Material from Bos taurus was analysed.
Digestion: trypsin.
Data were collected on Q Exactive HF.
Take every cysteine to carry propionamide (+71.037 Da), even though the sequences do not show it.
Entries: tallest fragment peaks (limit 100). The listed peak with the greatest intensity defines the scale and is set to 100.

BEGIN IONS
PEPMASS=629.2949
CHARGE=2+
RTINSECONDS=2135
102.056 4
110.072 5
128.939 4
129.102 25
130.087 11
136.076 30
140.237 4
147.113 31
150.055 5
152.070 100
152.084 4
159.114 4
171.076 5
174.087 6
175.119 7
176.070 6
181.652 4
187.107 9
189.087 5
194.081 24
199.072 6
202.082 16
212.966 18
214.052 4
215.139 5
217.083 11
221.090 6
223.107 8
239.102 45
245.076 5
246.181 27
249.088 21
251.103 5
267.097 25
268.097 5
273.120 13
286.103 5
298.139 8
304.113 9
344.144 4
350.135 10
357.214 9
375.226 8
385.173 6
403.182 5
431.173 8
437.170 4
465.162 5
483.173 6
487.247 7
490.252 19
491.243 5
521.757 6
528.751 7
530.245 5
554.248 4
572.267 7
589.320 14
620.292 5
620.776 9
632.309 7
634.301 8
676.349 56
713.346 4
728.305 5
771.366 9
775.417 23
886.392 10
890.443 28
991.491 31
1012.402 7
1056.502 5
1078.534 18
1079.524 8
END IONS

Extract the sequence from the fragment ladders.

A neutral mass of 1256.575 Da follows from the precursor at m/z 629.2949 with charge 2+.

Take water plus a proton (19.018) as the start and read the y series from the C-terminus:
y1 147.113: +128.095 = K
y2 246.181: +99.068 = V
y3 375.226: +129.045 = E
y4 490.252: +115.026 = D
y6 634.301: +144.049 = tentatively G + S, order unknown
y7 771.366: +137.065 = H
y8 886.392: +115.026 = D
y10 1056.502: +170.110 = tentatively A + V, or G + L/I, order unknown
Delta mass, final y ion to intact peptide (MH+): 201.08 = tentatively N + S, order unknown

Starting from a proton (1.007), the b series reads from the N-terminus:
b2 202.082: +201.075 = tentatively N + S, order unknown
b3 273.120: +71.038 = A
b ion 1012.402: +739.282 = a gap that this step does not resolve
MH+ less water exceeds the last b ion by 227.17, corresponding to tentatively K + V, order unknown

The complement of y 886.392 lies 99.08 from b 273.120: V

From these steps alone: {201.075}AVDH{144.049}DEVK.

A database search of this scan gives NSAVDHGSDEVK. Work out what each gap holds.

NS accounts for the 201.075 gap (calc. 201.075).
GS accounts for the 144.049 gap (calc. 144.053).
Whole peptide: calculated 1256.563 Da, measured 1256.575.

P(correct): 0.90
Assigned peaks: y1 = 147.113, y2 = 246.181, y1-H2O = 129.102, y4 = 490.252, b2 = 202.082, b3 = 273.120, y1-NH3 = 130.087, y8 = 886.392, y7 = 771.366, y3-H2O = 357.214, parent-NH3++ = 620.776, y3 = 375.226, y6 = 634.301, y10++ = 528.751, y11++ = 572.267, b10 = 1012.402, a2 = 174.087, parent-H2O++ = 620.292, y10 = 1056.502, imm(H) = 110.072, DEV internal = 344.144, imm(E) = 102.056